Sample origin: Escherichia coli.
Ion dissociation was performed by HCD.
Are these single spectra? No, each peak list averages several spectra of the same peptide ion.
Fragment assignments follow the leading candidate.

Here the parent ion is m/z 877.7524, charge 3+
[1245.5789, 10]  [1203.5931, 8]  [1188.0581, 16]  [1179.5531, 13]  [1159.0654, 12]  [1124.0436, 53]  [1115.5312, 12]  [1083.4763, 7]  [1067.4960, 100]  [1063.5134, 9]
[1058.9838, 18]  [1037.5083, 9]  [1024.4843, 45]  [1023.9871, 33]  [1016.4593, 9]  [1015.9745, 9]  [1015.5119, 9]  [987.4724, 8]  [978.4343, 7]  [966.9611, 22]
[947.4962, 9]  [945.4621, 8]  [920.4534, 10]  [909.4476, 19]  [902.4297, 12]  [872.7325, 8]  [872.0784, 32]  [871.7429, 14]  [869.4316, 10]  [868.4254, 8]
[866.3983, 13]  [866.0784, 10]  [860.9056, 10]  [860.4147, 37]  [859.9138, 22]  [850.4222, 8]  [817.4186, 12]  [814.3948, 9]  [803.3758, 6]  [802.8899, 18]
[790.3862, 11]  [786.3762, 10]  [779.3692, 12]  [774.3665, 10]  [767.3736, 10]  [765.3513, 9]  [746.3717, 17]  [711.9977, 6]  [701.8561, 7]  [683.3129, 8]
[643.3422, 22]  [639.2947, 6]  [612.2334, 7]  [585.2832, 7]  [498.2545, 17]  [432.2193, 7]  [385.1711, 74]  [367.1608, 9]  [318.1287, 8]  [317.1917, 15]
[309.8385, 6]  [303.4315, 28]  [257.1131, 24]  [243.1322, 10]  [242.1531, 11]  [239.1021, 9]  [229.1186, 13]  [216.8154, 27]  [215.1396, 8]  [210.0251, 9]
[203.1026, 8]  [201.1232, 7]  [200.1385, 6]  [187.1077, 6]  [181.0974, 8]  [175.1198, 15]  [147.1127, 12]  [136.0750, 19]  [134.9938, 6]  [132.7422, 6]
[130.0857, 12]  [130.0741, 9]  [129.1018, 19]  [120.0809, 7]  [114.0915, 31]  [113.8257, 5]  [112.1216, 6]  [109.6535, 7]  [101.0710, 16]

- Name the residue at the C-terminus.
  R (arginine).

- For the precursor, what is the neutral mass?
  In daltons, 2630.235, from (m/z − 1.00728) × 3.

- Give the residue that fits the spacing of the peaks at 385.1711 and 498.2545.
  Difference 113.0834, in line with leucine or isoleucine (L/I) (residue mass 113.0841).

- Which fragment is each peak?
    175.1198 y1
  317.1917 y3
  432.2193 y4
  746.3717 y7
  817.4186 y8
  945.4621 y9
  701.8561 y13^2+
  767.3736 y14^2+
  802.8899 y15^2+
  859.9138 y16^2+
  909.4476 y17^2+
  966.9611 y18^2+
  1023.9871 y19^2+
  1067.4960 y20^2+
  1124.0436 y21^2+
  1188.0581 y22^2+
  1245.5789 y23^2+
  257.1131 b2
  385.1711 b3
  498.2545 b4
  585.2832 b5
  1058.9838 y20-NH3^2+
  1115.5312 y21-NH3^2+
  1179.5531 y22-NH3^2+
  239.1021 b2-H2O
  367.1608 b3-H2O
  114.0915 a1
  229.1186 a2
  871.7429 precursor-H2O^3+
  872.0784 precursor-NH3^3+
  200.1385 internal-AK
  201.1232 internal-LS
  242.1531 internal-QL
  101.0710 immonium Q
  860.4147 y16^2+ isotope
  860.9056 y16^2+ 2nd isotope
  1024.4843 y19^2+ isotope

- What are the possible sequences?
  (+42.01)-VDQLSNDVNAMRSDVQAAKDDAAR
Assignment confidence: 0.99

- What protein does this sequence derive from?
  Major outer membrane lipoprotein Lpp (lpp, P69776), residues 41 to 64.

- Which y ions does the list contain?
  y1, y3, y4, y7, y8, y9, y13, y14, y15, y16, y17, y18, y19, y20, y21, y22 and y23.

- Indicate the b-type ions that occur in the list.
  b2, b3, b4 and b5.